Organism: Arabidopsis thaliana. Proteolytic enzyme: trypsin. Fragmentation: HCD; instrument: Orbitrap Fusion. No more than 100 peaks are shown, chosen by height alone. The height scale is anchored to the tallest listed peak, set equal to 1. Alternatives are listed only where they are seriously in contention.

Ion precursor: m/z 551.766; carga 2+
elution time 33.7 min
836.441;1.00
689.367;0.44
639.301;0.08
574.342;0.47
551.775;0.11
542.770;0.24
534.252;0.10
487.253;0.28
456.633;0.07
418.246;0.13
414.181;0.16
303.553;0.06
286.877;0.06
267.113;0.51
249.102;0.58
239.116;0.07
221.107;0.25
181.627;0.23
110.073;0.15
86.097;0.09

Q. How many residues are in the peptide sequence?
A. 10 residues in total.

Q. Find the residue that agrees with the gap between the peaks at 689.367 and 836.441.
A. Gap 147.074: phenylalanine (F), residue mass 147.068.

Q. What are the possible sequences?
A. EHFDGVSVGR
Certainty: very high

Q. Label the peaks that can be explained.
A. 836.441 -> y8, 249.102 -> b2-H2O, 267.113 -> b2, 574.342 -> y6, 689.367 -> y7, 487.253 -> y9++, 542.770 -> prec-H2O++, 414.181 -> b3, 110.073 -> imm(H), 418.246 -> y4, 551.775 -> prec++, 239.116 -> a2

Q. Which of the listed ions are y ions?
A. y4, y6, y7, y8 and y9.

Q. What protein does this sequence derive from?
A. Small ribosomal subunit protein mS75 (GCD1, Q9LVA9), residues 90 to 99 (shared; other genes: 3).

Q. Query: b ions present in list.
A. b2 and b3.